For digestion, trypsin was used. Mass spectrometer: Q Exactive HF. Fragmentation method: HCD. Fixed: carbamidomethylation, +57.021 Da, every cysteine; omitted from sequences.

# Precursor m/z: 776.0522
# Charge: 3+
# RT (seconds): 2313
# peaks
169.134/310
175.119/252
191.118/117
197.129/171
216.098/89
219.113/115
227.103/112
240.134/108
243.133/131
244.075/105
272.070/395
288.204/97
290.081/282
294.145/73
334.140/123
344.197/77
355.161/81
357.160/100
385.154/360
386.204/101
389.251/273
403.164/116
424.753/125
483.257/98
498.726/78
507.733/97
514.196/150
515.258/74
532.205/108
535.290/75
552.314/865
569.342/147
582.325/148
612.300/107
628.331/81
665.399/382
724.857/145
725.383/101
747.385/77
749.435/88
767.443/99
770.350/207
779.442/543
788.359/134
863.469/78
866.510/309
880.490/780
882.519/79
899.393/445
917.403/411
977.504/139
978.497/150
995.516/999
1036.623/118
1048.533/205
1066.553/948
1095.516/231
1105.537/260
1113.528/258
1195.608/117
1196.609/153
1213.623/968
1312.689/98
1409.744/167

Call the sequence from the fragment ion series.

The uncharged mass of the precursor at m/z 776.0522 (3+) is 2325.135 Da.

y series (read from the C-terminus; start 19.018, water plus a proton):
y1 175.119: +156.101 = R
y2 288.204: +113.085 = L/I
y3 389.251: +101.047 = T
y4 552.314: +163.063 = Y
y5 665.399: +113.085 = L/I
y6 779.442: +114.043 = N
y7 880.490: +101.048 = T
y8 995.516: +115.026 = D
y9 1066.553: +71.037 = A
y10 1213.623: +147.070 = F
y11 1312.689: +99.066 = V
y12 1409.744: +97.055 = P
MH+ - last y ion: 916.40 = a stretch of undetermined residues

b series from the N-terminal end, starting value H+ (1.007):
b2 290.081: +289.074 = a gap that could be C(+57.02) + E
b3 403.164: +113.083 = L/I
b4 532.205: +129.041 = E
b6 788.359: +256.154 = a gap that could be K + Q
b7 917.403: +129.044 = E
b9 1113.528: +196.125 = a gap that could be P + V

Result: {289.074}LE{256.154}EPVFADTNLYTLR, incomplete where a mass is shown. Each L may be isoleucine.

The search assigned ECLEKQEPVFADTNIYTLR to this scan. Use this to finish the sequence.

289.074: EC(cam), 289.073 by calculation
256.154: KQ, 256.154 by calculation
The whole peptide comes to 2325.131 Da, against 2325.135 measured.

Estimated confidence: confident
Fragment annotation: 995.516: y8; 1213.623: y10; 1066.553: y9; 552.314: y4; 880.490: y7; 779.442: y6; 899.393: b7-H2O; 917.403: b7; 272.070: b2-H2O; 665.399: y5; 385.154: b3-H2O; 169.134: internal PV-CO; 290.081: b2; 389.251: y3; 1113.528: b9; 175.119: y1; 1095.516: b9-H2O; 770.350: b6-H2O; 197.129: internal PV; 1409.744: y12; 1196.609: y10-H2O 13C; 978.497: y8-NH3; 514.196: b4-H2O; 977.504: y8-H2O; 788.359: b6; 243.133: internal LE; 334.140: internal FAD; 191.118: internal FA-CO; 1195.608: y10-H2O; 403.164: b3; 219.113: internal FA; 227.103: internal EP; 532.205: b4; 386.204: internal EKQ; 483.257: internal KQEP; 1312.689: y11; 288.204: y2; 507.733: b8²⁺; 216.098: internal TN; 355.161: internal QEP; 863.469: y7-NH3; 498.726: b8-H2O²⁺; 344.197: internal PVF; 535.290: y4-NH3